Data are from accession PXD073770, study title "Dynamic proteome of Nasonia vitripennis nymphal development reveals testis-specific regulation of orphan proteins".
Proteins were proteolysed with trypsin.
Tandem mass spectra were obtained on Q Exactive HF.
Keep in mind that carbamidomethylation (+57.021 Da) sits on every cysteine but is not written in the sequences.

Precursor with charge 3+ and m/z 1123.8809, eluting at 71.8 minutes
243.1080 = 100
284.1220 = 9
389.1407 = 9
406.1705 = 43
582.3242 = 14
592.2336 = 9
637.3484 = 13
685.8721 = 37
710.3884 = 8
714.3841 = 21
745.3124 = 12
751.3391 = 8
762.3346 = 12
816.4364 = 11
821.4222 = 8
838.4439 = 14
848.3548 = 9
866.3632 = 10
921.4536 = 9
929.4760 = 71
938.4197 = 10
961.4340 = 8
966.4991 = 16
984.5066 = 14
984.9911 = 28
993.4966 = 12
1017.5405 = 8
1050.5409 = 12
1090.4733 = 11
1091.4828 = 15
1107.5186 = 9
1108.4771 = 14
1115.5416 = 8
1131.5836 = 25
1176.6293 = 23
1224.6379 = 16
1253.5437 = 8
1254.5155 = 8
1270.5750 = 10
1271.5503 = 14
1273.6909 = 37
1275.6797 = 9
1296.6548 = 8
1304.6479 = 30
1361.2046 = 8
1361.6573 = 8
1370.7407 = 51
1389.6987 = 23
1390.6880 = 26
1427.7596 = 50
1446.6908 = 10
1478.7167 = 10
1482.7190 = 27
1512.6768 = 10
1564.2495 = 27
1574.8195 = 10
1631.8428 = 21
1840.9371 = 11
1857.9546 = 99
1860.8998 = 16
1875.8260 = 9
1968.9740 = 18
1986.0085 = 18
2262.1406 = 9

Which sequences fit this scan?
NQYGEGICSVYIQPEGFGPPPIQQQGSYKK, almost certain

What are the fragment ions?
243.1080: b_2 | 284.1220: PEG internal | 389.1407: b_3-NH3 | 406.1705: b_3 | 582.3242: y_5 | 592.2336: b_5 | 637.3484: y_11²⁺ | 685.8721: y_12²⁺ | 710.3884: y_6 | 714.3841: y_13²⁺ | 745.3124: b_7-NH3 | 762.3346: b_7 | 816.4364: y_15²⁺ | 821.4222: y_7-NH3 | 838.4439: y_7 | 929.4760: y_17²⁺ | 966.4991: y_8 | 984.5066: y_18-H2O²⁺ | 984.9911: y_18-NH3²⁺ | 993.4966: y_18²⁺ | 1090.4733: b_10-H2O | 1091.4828: b_10-H2O iso1 | 1108.4771: b_10 | 1131.5836: y_20²⁺ | 1176.6293: y_10 | 1224.6379: y_22²⁺ | 1253.5437: b_11-H2O | 1254.5155: b_11-NH3 | 1271.5503: b_11 | 1273.6909: y_11 | 1304.6479: y_23²⁺ | 1361.2046: y_24²⁺ | 1370.7407: y_12 | 1389.6987: y_25²⁺ | 1427.7596: y_13 | 1482.7190: y_27²⁺ | 1512.6768: b_13 | 1564.2495: y_28²⁺ | 1574.8195: y_14 | 1631.8428: y_15 | 1840.9371: y_17-NH3 | 1857.9546: y_17 | 1968.9740: y_18-NH3 | 1986.0085: y_18 | 2262.1406: y_20

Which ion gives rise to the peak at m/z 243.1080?
That's b_2 at m/z 243.1080, in other words the first 2 residues (NQ), charge 1+.

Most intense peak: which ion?
At m/z 243.1080 the ion is b_2, which denotes the first 2 residues (NQ), charge 1+.

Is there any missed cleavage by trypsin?
No cut occurred after K29, so the count is 1.

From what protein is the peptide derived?
Titin (A0A7M7QQV0), residues 136 to 165; number of other genes with the same peptide: 8.